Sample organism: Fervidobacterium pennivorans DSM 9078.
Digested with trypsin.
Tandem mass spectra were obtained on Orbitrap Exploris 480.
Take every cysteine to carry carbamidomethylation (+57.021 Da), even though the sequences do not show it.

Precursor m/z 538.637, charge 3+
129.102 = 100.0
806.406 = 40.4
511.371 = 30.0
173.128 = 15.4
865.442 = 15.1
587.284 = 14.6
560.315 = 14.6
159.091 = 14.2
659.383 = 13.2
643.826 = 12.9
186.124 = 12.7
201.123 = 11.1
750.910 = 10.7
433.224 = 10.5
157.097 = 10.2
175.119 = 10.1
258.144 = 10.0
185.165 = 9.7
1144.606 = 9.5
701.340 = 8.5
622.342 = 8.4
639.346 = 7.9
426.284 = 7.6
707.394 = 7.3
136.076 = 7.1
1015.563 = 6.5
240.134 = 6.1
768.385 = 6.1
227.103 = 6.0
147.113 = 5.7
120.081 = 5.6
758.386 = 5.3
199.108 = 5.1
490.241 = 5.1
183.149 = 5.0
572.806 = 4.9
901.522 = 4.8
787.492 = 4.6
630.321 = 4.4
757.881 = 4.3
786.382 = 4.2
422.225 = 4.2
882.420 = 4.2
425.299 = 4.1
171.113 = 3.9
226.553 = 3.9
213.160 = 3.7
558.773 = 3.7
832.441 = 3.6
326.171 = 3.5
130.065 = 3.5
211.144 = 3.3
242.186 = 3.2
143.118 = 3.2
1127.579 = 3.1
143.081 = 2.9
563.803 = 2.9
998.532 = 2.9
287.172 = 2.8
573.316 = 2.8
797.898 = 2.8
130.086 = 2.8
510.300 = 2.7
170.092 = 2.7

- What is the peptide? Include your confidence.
  LSGLVENNKVGNTIR - 0.99

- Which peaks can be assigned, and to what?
  173.128 (a2), 560.315 (y5), 659.383 (y6), 186.124 (y3-H2O^2), 201.123 (b2), 750.910 (y14^2), 175.119 (y1), 258.144 (b3), 1144.606 (y10), 622.342 (y11^2), 707.394 (y13^2), 1015.563 (y9), 240.134 (b3-H2O), 572.806 (y10^2), 901.522 (y8), 1127.579 (y10-NH3), 563.803 (y10-H2O^2), 998.532 (y9-NH3)